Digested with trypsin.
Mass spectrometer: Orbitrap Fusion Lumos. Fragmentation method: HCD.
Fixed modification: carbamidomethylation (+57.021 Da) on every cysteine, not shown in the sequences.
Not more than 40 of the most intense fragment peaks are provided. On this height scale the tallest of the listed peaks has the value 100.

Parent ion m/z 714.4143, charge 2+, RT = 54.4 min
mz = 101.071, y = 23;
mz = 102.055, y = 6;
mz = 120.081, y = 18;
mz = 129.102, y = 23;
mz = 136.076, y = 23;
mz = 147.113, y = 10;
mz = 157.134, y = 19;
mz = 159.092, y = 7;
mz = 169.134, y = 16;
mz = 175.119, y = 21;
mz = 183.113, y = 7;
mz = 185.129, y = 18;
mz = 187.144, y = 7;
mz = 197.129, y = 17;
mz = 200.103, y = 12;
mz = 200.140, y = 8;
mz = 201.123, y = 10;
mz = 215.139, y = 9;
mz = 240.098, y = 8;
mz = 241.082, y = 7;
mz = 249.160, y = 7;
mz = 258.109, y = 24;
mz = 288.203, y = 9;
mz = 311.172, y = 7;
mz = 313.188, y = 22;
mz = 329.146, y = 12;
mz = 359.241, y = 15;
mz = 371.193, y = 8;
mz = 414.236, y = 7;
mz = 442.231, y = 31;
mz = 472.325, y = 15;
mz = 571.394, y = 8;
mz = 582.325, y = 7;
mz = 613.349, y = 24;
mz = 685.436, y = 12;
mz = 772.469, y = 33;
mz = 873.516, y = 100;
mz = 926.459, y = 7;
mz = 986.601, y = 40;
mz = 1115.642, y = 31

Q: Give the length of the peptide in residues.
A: Residue count: 13.

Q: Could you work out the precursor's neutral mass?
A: 1426.814 Da. Working: subtract the proton mass 1.00728 from the m/z, then multiply by 2.

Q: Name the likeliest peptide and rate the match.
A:
- LAQEITSNVLALR: 99%

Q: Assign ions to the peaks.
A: y8 = 873.516 | y9 = 986.601 | y7 = 772.469 | y10 = 1115.642 | b4 = 442.231 | int QE = 258.109 | y11-18^2 = 613.349 | immonium Q = 101.071 | b3 = 313.188 | y1 = 175.119 | a2 = 157.134 | b2 = 185.129 | int IT-18 = 197.129 | y4 = 472.325 | y3 = 359.241 | y6 = 685.436 | int AQE = 329.146 | int AQ = 200.103 | y2 = 288.203 | int IT = 215.139 | int QE-18 = 240.098 | int QEI = 371.193 | y5 = 571.394 | a4 = 414.236 | int IT-28 = 187.144 | immonium E = 102.055

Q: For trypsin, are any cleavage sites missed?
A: None were missed.

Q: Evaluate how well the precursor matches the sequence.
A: We calculate m/z 714.4145, so the error is -0.2 ppm.

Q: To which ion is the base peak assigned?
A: m/z 873.516 represents y8, namely the last 8 residues (TSNVLALR), charge 1+.

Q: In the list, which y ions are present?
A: y1, y2, y3, y4, y5, y6, y7, y8, y9 and y10.